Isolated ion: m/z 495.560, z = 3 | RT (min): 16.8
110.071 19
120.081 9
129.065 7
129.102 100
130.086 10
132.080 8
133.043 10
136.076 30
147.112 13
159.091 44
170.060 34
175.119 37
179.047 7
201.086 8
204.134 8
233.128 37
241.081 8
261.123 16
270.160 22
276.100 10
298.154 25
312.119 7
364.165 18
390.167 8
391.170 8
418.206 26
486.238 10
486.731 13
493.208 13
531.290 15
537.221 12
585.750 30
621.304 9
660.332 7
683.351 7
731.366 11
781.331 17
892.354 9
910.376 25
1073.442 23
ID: WKPYEC[Carbamidomethyl]KEC[Carbamidomethyl]GK
Confidence: confident
Modified residues: carbamidomethylation on C6 and carbamidomethylation on C9
Calculated monoisotopic mass: 1483.6588 Da
Explained intensity: 63%
Bonds covered: 9 of 10
Ions assigned:
110.071 19 ?
120.081 9 ?
129.065 7 ?
129.102 100 y1-H2O
130.086 10 y1-NH3
132.080 8 ?
133.043 10 C(cam) immonium
136.076 30 Y immonium
147.112 13 y1
159.091 44 W immonium
170.060 34 ?
175.119 37 ?
179.047 7 ?
201.086 8 ?
204.134 8 y2
233.128 37 internal PY-CO
241.081 8 ?
261.123 16 internal PY
270.160 22 ?
276.100 10 ?
298.154 25 b2-NH3
312.119 7 ?
364.165 18 y3
390.167 8 internal PYE
391.170 8 y6²⁺
418.206 26 ?
486.238 10 ?
486.731 13 ?
493.208 13 y4
531.290 15 ?
537.221 12 y8²⁺
585.750 30 y9²⁺
621.304 9 y5
660.332 7 ?
683.351 7 ?
731.366 11 ?
781.331 17 y6
892.354 9 ?
910.376 25 y7
1073.442 23 y8

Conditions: Fragmentation by HCD. No biological sample was used; the peptides were synthesised.